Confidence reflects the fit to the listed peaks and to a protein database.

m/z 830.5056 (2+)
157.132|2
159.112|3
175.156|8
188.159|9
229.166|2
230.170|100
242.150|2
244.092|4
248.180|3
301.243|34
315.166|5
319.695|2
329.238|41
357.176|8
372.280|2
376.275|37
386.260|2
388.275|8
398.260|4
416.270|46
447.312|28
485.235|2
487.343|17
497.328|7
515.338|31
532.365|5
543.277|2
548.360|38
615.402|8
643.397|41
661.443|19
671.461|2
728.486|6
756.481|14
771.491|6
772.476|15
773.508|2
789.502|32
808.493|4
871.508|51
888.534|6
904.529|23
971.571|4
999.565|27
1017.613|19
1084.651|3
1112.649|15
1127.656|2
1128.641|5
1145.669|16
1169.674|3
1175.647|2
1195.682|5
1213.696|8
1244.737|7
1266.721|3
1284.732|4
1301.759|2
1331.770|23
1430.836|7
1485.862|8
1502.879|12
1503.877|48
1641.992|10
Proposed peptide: (+229.16)-VSVQLDQLTAK(+229.16)
Estimated confidence: very strong
Other candidates: none in contention
Chemical formula: C68[13C]8H132N16[15N]2O22 | Share of listed intensity explained: 84% | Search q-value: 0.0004 | Taxon: Mus musculus | Observed mass: 1658.997 Da
Assignments: 230.170 is tag ion, 242.150 is internal QL, 244.092 is internal DQ, 301.243 is a1, 315.166 is internal SVQ, 329.238 is b1, 357.176 is internal QLD, 376.275 is y1, 388.275 is a2, 398.260 is b2-H2O, 416.270 is b2, 447.312 is y2, 485.235 is internal QLDQ, 487.343 is a3, 497.328 is b3-H2O, 515.338 is b3, 548.360 is y3, 615.402 is a4, 643.397 is b4, 661.443 is y4, 728.486 is a5, 756.481 is b5, 771.491 is y5-H2O, 772.476 is y5-NH3, 789.502 is y5, 871.508 is b6, 904.529 is y6, 971.571 is a7, 999.565 is b7, 1017.613 is y7, 1084.651 is a8, 1112.649 is b8, 1127.656 is y8-H2O, 1128.641 is y8-NH3, 1145.669 is y8, 1195.682 is b9-H2O, 1213.696 is b9, 1244.737 is y9, 1266.721 is b10-H2O, 1284.732 is b10, 1331.770 is y10

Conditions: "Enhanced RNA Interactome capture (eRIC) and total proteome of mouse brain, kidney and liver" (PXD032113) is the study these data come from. The sample derives from Mus musculus. Conditions of this sample: strain: C57BL/6J; genotype: wild type. Digestion was done with trypsin. Instrument = Orbitrap Fusion Lumos.